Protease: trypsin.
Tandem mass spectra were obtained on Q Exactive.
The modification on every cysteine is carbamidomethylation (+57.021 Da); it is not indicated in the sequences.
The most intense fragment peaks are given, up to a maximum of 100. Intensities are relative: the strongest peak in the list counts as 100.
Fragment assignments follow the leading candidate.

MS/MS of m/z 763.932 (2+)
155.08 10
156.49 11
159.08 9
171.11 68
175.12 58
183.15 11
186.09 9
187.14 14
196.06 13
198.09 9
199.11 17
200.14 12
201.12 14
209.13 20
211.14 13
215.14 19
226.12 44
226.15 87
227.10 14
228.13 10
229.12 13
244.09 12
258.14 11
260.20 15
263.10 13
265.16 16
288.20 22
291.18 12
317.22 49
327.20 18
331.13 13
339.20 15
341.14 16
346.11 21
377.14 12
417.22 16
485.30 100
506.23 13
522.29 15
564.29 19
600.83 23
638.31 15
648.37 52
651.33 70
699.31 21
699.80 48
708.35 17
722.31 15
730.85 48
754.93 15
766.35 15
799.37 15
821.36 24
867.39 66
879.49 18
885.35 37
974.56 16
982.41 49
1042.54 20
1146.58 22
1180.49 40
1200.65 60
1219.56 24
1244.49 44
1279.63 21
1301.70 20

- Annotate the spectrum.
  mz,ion
260.20,y2
317.22,y3
485.30,y5
648.37,y6
974.56,y9
1200.65,y11
600.83,y11^2
1301.70,y12
226.15,b2
327.20,b3
879.49,b8
1042.54,b9
209.13,b2-NH3
754.93,precursor-H2O^2
226.12,internal-PAG
339.20,internal-PAGL
341.14,internal-PEN
638.31,internal-PTPENV

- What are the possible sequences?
  KPTPENVIYPAGLK, very strong, 99%

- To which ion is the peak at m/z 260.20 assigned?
  m/z 260.20 is due to y2, that is, the last 2 residues (LK), charge 1+.

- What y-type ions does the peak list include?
  y2, y3, y5, y6, y9, y11 and y12.

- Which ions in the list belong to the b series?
  b2, b3, b8 and b9.